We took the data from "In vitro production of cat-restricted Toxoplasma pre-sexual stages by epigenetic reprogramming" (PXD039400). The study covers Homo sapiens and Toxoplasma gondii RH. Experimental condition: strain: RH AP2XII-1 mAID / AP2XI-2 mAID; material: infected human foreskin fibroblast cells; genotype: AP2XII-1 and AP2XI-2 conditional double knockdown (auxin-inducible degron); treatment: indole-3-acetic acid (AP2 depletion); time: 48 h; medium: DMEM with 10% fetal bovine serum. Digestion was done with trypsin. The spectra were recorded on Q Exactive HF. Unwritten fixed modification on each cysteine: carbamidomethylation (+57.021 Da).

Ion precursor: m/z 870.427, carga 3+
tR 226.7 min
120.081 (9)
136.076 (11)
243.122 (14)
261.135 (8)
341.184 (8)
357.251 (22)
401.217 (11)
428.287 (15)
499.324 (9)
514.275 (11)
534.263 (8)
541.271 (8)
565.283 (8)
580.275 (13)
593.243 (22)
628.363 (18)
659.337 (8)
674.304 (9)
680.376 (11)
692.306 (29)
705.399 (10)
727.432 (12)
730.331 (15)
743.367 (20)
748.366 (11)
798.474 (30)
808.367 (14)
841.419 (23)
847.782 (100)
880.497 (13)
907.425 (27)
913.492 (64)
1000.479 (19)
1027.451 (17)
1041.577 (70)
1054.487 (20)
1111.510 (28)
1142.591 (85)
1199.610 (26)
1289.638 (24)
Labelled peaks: {"357.251": "y(3)", "428.287": "y(4)", "499.324": "y(5)", "628.363": "y(6)", "727.432": "y(7)", "798.474": "y(8)", "913.492": "y(9)", "1041.577": "y(10)", "1142.591": "y(11)", "1289.638": "y(12)", "593.243": "b(4)", "692.306": "b(5)", "1000.479": "y(19)-17^2+", "674.304": "b(5)-18", "136.076": "Imm-Y"}
What it could be:
#1 YEWNVMNQAALM(ox)TQDAVEAAPIK: strong
Modified residues: oxidation on M12
Theoretical neutral mass: 2608.2302 Da
Bonds covered: 12 of 22
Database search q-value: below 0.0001
Measured neutral mass: 2608.259 Da